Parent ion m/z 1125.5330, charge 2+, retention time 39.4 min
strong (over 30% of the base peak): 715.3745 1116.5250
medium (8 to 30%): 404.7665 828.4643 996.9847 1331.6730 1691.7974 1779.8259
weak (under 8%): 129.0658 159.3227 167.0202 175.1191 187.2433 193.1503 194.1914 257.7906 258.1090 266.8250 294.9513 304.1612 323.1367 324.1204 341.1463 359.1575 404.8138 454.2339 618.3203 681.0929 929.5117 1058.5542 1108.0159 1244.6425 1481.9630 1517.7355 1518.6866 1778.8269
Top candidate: EQTLSSSGESWETLPGKEER - 0.99
Mods: none
Chemical formula: C94H148N26O38
Calculated monoisotopic mass: 2249.0448 Da
Precursor error: +3.0 ppm
Matched intensity: 77%
Cleavages seen: 14 of 19
Species: Homo sapiens
Observed mass: 2249.051 Da
Residues whose order the peaks leave open: E1-Q2, G8-E9, G16-E18
Fragment assignments: y1 at 175.1191, y2 at 304.1612, y5 at 618.3203, y6 at 715.3745, y7 at 828.4643, y8 at 929.5117, y9 at 1058.5542, y10 at 1244.6425, y11 at 1331.6730, y13 at 1517.7355, y15 at 1691.7974, y16 at 1778.8269, y18 2+ at 996.9847, b2 at 258.1090, b3 at 359.1575, b3-H2O at 341.1463, b4-H2O at 454.2339, b14-NH3 at 1518.6866, p-H2O 2+ at 1116.5250

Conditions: The sample originates from Homo sapiens. Protein digestion was performed with trypsin. Frag. method: HCD.